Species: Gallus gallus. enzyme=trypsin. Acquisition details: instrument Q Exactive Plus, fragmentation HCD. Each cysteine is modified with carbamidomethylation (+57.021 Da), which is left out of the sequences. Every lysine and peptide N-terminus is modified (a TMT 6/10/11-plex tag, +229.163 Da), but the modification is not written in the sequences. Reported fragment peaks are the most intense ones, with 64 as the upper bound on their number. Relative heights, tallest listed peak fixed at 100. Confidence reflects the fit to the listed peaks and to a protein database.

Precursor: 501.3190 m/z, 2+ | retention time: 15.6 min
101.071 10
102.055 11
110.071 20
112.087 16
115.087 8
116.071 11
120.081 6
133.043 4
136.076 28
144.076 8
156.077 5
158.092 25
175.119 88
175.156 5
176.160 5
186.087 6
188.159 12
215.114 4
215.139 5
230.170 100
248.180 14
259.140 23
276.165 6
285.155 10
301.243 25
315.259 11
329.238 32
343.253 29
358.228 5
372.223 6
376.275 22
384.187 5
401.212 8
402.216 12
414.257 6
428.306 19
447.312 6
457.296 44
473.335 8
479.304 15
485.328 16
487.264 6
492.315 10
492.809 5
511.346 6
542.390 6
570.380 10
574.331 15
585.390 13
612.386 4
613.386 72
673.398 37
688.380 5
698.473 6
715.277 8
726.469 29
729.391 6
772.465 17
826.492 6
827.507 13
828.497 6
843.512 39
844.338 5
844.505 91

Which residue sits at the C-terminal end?
Arginine (R)

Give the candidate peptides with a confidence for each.
VVGQLTR (confident, 99%)

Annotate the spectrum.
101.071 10 Q immonium
102.055 11 none
110.071 20 none
112.087 16 R-NH3 immonium
115.087 8 none
116.071 11 none
120.081 6 none
133.043 4 none
136.076 28 none
144.076 8 none
156.077 5 none
158.092 25 y1-NH3
175.119 88 y1
175.156 5 none
176.160 5 none
186.087 6 none
188.159 12 none
215.114 4 none
215.139 5 none
230.170 100 cleaved tag
248.180 14 none
259.140 23 y2-NH3
276.165 6 y2
285.155 10 int(VGQ)
301.243 25 a1
315.259 11 none
329.238 32 b1
343.253 29 none
358.228 5 none
372.223 6 y3-NH3
376.275 22 none
384.187 5 none
401.212 8 none
402.216 12 none
414.257 6 none
428.306 19 b2
447.312 6 none
457.296 44 none
473.335 8 none
479.304 15 none
485.328 16 b3
487.264 6 none
492.315 10 precursor-H2O 2+
492.809 5 precursor-NH3 2+
511.346 6 none
542.390 6 none
570.380 10 none
574.331 15 y5
585.390 13 a4
612.386 4 none
613.386 72 b4
673.398 37 y6
688.380 5 none
698.473 6 a5
715.277 8 none
726.469 29 b5
729.391 6 none
772.465 17 none
826.492 6 none
827.507 13 none
828.497 6 none
843.512 39 none
844.338 5 none
844.505 91 none

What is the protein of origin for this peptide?
Pro-apoptotic WT1 regulator (PAWR, A0A8V0YLI1), residues 266 to 272.